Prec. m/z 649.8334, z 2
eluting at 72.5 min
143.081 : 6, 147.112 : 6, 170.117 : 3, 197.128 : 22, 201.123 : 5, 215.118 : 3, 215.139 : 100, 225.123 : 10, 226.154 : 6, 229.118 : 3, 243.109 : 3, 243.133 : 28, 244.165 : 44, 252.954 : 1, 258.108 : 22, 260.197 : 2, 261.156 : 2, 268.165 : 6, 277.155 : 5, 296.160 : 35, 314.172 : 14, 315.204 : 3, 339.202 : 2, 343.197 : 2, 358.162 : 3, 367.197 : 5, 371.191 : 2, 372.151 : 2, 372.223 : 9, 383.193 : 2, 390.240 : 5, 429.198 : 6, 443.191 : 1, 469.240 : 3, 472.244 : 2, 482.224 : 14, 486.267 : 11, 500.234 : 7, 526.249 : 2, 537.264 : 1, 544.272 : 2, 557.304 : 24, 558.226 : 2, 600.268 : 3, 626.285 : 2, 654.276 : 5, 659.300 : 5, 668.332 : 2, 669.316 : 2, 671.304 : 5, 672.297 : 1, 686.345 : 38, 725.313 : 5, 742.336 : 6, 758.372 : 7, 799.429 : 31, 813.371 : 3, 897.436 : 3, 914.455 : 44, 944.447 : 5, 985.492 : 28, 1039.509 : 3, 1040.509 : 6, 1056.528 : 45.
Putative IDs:
* EIAADLEANGAPK (99%)
Backbone bonds with an ion: 11 of 12
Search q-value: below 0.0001
Fragment annotation:
ion	m/z
y(1)	147.112
y(2)	244.165
y(3)	315.204
y(4)	372.223
y(5)	486.267
y(6)	557.304
y(7)	686.345
y(8)	799.429
y(9)	914.455
y(10)	985.492
y(11)	1056.528
b(2)	243.133
b(3)	314.172
b(5)	500.234
y(2)-H2O	226.154
y(5)-NH3	469.240
y(7)-H2O	668.332
y(7)-NH3	669.316
y(9)-NH3	897.436
y(11)-NH3	1039.509
b(2)-H2O	225.123
b(3)-H2O	296.160
b(4)-H2O	367.197
b(5)-H2O	482.224
a(2)	215.139
int(AA)	143.081
int(DL-CO)	201.123
int(DL)	229.118
int(ANG)	243.109
int(AAD)	258.108
int(DLE)	358.162
int(IAAD)	371.191
int(EANG)	372.151
int(ADLE)	429.198

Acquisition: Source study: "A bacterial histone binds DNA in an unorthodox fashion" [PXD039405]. Digested with trypsin. The method of fragmentation was HCD.